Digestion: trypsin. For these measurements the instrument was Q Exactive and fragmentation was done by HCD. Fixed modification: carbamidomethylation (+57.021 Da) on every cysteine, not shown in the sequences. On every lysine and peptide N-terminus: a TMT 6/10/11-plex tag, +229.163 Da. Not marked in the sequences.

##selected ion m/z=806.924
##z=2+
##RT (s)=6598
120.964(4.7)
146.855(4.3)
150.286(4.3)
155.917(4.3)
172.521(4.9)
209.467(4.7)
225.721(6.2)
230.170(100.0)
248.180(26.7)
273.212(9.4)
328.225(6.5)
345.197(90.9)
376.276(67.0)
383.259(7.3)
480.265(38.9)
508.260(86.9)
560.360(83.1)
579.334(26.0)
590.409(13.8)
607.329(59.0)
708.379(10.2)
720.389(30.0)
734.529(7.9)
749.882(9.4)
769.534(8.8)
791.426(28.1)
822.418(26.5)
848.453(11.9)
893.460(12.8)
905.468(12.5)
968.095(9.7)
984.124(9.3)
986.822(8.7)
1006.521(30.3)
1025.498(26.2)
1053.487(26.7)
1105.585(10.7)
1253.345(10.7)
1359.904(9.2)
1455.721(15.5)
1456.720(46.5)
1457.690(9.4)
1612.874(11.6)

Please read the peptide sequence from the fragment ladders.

Precursor (2+) at m/z 806.924: neutral mass 1611.833 Da.

From the C-terminus, the y series, with water plus one proton (19.018) as its origin:
y1 376.276: +357.258 = K(+229.16)
y3 560.360: +184.084 = perhaps P + S (order unknown)
y4 720.389: +160.029 = C(+57.02)
y5 791.426: +71.037 = A
y6 848.453: +57.027 = G
y7 905.468: +57.015 = G
y8 1006.521: +101.053 = T
y9 1105.585: +99.064 = V
Interval from the last y ion to the full peptide (MH+): 507.26 = perhaps D + Y, or F + M, or M + M(+15.99), after taking off the terminal +229.16 (order unknown)

b series from the N-terminal end, starting value H+ (1.007):
b1 345.197: +344.190 = D with the terminal +229.16
b2 508.260: +163.063 = Y
b3 607.329: +99.069 = V
b4 708.379: +101.050 = T
b? 822.418: +114.039 = perhaps N, or G + G
b? 893.460: +71.042 = A
b? 1053.487: +160.027 = C(+57.02)
Interval from the last b ion to the full peptide (MH+ less H2O): 541.34 = a gap that this step does not resolve

Sequence with mass gaps: DYVTGGAC[184.084]K.

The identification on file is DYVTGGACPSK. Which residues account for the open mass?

PS accounts for the 184.084 gap (calc. 184.085).
Peptide mass: 1611.833 Da (calculated).

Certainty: 99%
Labelled peaks: y1 (376.276); y3 (560.360); y4 (720.389); y5 (791.426); y6 (848.453); y7 (905.468); y8 (1006.521); y9 (1105.585); b1 (345.197); b2 (508.260); b3 (607.329); b4 (708.379); b6 (822.418); b7 (893.460); b8 (1053.487); a2 (480.265); a3 (579.334); a8 (1025.498); intact tag (230.170)